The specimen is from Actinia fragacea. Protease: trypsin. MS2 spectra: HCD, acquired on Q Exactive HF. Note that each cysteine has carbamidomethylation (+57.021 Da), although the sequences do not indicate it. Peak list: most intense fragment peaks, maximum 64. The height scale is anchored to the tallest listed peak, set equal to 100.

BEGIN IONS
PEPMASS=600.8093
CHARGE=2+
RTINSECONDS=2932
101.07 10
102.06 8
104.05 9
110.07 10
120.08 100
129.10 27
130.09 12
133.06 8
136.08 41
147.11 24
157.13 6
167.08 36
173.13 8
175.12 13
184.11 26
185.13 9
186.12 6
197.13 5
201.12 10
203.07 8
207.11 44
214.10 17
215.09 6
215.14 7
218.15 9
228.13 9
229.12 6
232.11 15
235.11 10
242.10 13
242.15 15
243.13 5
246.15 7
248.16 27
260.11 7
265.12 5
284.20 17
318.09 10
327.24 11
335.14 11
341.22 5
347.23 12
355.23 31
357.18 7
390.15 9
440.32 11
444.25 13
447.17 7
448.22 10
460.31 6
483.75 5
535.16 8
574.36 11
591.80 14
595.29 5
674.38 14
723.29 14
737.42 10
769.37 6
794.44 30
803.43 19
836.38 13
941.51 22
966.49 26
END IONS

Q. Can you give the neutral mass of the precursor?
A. With 1.00728 as the proton mass, (m/z − 1.00728) × 2 = 1199.604 Da.

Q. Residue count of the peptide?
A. Number of residues: 10.

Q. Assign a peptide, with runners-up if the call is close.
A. QMFGYNLVTK (0.99)

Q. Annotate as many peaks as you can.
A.
imm F 120.08
imm Y 136.08
y7 794.44
y1-18 129.10
y2 248.16
y1 147.11
y8 941.51
a2 232.11
b6-18 723.29
parent-18^2 591.80
b7-18 836.38
b2-18 242.10
y1-17 130.09
y3 347.23
y5 574.36
internal GYN 335.14
y6 737.42
internal VT 201.12
internal GYNL 448.22
a1 101.07
imm M 104.05
b3-17 390.15
internal NL 228.13
internal VT-28 173.13
b4-17 447.17
b2 260.11
y4 460.31

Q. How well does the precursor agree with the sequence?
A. Referenced to the computed m/z of 600.8077, the error is +2.6 ppm.